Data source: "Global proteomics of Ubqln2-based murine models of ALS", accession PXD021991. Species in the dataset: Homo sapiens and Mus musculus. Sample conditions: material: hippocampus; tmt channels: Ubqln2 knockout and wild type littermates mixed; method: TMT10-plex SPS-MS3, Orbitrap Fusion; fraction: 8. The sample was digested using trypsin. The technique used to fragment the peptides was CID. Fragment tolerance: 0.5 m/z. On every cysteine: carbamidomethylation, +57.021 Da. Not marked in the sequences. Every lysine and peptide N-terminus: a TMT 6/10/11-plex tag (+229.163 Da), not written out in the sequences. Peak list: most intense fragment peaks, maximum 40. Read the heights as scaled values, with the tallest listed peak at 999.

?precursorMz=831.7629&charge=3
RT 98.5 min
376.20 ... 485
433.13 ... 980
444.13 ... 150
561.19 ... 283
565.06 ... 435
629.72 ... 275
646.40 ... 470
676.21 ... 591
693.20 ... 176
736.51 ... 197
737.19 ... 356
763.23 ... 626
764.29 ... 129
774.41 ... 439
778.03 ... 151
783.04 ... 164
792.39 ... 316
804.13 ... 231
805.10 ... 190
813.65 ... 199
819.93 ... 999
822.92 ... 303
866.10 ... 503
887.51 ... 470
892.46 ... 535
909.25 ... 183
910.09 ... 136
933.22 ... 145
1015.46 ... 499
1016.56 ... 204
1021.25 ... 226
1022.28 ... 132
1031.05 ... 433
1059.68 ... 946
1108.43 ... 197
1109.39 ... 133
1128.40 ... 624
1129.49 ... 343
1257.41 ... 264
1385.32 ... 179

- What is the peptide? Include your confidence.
  SESIGALQIEQSEESDQGK - very strong

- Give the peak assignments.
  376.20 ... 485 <y1>
433.13 ... 980 <y2>
444.13 ... 150 <b7^2+>
561.19 ... 283 <y3>
565.06 ... 435 <b9^2+>
629.72 ... 275 <b10^2+>
646.40 ... 470 <b4>
676.21 ... 591 <y4>
693.20 ... 176 <b11^2+>
736.51 ... 197 <?>
737.19 ... 356 <b12^2+>
763.23 ... 626 <y5>
764.29 ... 129 <y5 13C>
774.41 ... 439 <b6>
778.03 ... 151 <?>
783.04 ... 164 <?>
792.39 ... 316 <b13-18^2+>
804.13 ... 231 <y12^2+>
805.10 ... 190 <?>
813.65 ... 199 <?>
819.93 ... 999 <?>
822.92 ... 303 <?>
866.10 ... 503 <b14^2+>
887.51 ... 470 <b7>
892.46 ... 535 <y6>
909.25 ... 183 <b15^2+>
910.09 ... 136 <?>
933.22 ... 145 <?>
1015.46 ... 499 <b8>
1016.56 ... 204 <b8 13C>
1021.25 ... 226 <y7>
1022.28 ... 132 <y7 13C>
1031.05 ... 433 <b17^2+>
1059.68 ... 946 <b18^2+>
1108.43 ... 197 <y8>
1109.39 ... 133 <y8 13C>
1128.40 ... 624 <b9>
1129.49 ... 343 <b9 13C>
1257.41 ... 264 <b10>
1385.32 ... 179 <?>

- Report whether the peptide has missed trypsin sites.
  There are none.

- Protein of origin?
  Isoform 4 of Receptor-type tyrosine-protein phosphatase delta (PTPRD, P23468-4, Homo sapiens), residues 180 to 198; number of other genes with the same peptide: 2.

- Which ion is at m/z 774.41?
  The ion b6 accounts for m/z 774.41: the first 6 residues (SESIGA), charge 1+.

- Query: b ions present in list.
  b4, b6, b7, b8, b9, b10, b11, b12, b14, b15, b17 and b18.